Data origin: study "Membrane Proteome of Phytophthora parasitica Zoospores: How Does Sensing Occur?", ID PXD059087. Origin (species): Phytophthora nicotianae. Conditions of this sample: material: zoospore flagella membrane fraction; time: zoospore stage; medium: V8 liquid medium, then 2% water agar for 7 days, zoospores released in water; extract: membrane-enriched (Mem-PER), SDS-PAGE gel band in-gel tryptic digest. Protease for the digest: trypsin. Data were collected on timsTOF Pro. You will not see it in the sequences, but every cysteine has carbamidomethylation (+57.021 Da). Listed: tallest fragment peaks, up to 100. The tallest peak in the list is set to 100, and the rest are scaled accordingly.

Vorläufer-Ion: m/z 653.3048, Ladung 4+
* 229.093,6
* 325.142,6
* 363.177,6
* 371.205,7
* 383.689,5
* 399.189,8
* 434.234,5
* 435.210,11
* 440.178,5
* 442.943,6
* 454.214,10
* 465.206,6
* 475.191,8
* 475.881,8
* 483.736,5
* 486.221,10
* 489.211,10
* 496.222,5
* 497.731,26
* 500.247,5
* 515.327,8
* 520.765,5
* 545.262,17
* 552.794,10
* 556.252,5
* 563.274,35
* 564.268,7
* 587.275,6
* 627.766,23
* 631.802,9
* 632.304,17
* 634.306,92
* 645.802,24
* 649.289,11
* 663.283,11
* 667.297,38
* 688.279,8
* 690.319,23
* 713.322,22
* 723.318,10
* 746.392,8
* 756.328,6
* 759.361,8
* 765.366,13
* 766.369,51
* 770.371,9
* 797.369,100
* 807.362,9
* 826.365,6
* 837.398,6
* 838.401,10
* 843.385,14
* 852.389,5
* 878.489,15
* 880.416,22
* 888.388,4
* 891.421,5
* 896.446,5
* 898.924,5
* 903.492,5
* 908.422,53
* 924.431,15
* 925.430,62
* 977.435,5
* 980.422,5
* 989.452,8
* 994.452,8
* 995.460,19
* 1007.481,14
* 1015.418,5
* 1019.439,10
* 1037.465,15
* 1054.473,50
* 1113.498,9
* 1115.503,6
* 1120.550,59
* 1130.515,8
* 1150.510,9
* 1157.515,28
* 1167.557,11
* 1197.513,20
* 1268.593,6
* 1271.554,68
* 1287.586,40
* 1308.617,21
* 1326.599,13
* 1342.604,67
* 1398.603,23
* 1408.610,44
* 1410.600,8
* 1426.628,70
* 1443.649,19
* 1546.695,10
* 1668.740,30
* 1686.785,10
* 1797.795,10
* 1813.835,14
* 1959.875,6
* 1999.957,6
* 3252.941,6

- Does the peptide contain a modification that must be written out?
  No, nothing to report.

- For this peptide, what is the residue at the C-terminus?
  Lysine (K).

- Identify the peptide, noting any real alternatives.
  HHQTYVNNYNATLEQYAEAESK
Reliability: high, 99%

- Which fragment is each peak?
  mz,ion
797.369,y7
634.306,y6
1426.628,b12-17
1271.554,b10
1342.604,b11
925.430,y8
766.369,b6
1054.473,y9
667.297,b5
563.274,y5
1668.740,b14-17
1157.515,b9
497.731,b8^2+
627.766,b10-17^2+
880.416,b7
713.322,b12-18^2+
1443.649,b12
545.262,y5-18
843.385,b14^2+
1813.835,b15
649.289,b5-18
1167.557,y10
663.283,b11-17^2+
486.221,b4-18
454.214,y8-18^2+
489.211,b8-17^2+
399.189,y7^2+
994.452,b8
1959.875,b16-17
1115.503,b19-18^2+
325.142,b5-18^2+
229.093,internal NN
1268.593,y11
977.435,b8-17
383.689,b6^2+

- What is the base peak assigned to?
  What appears at m/z 797.369 is y7, namely the last 7 residues (YAEAESK), charge 1+.

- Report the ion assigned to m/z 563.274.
  m/z 563.274 is labelled y5, which refers to the last 5 residues (EAESK), charge 1+.

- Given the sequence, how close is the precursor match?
  That is an error of +4.5 ppm, since the calculated m/z is 653.3018.

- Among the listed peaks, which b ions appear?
  b5, b6, b7, b8, b9, b10, b11, b12, b14 and b15.